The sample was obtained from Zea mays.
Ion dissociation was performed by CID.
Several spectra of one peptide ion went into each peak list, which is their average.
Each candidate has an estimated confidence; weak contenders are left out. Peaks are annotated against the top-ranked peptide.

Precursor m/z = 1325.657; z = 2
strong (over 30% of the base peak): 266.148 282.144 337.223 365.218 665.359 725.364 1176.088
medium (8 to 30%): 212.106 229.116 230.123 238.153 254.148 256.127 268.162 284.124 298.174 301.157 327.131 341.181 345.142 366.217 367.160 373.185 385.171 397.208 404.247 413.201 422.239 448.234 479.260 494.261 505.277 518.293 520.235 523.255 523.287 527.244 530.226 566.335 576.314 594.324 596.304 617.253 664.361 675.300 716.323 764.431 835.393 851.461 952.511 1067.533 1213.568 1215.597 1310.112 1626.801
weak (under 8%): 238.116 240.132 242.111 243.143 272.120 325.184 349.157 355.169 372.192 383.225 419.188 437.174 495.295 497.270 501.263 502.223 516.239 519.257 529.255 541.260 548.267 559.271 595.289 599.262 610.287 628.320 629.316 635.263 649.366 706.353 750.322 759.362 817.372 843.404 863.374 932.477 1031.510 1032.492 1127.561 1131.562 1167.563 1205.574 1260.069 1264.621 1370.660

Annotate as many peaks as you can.
y3	404.247
y4	518.293
y5	665.359
y6	764.431
y7	851.461
y8	952.511
y9	1067.533
y14	1626.801
y21^2	1127.561
y22^2	1176.088
b2	229.116
b4	397.208
b5	494.261
b7	664.361
y4-NH3	501.263
y22-NH3^2	1167.563
b3-H2O	282.144
int. SAP-H2O	238.116
int. SAP	256.127
int. APP	266.148
int. PAV	268.162
int. PSL	298.174
int. PAVG	325.184
int. PPAV	365.218
int. NKE	372.192
int. PSLD	413.201
int. PPAVG	422.239
int. PAVGTA	497.270
int. FNKE	519.257
int. PPAVGT	523.287
int. PSLDFD	675.300
int. PPAV+i	366.217

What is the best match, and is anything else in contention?
1. (ac)-VSAPPAVGTAMPSLDFDTSVFNKEK, 99%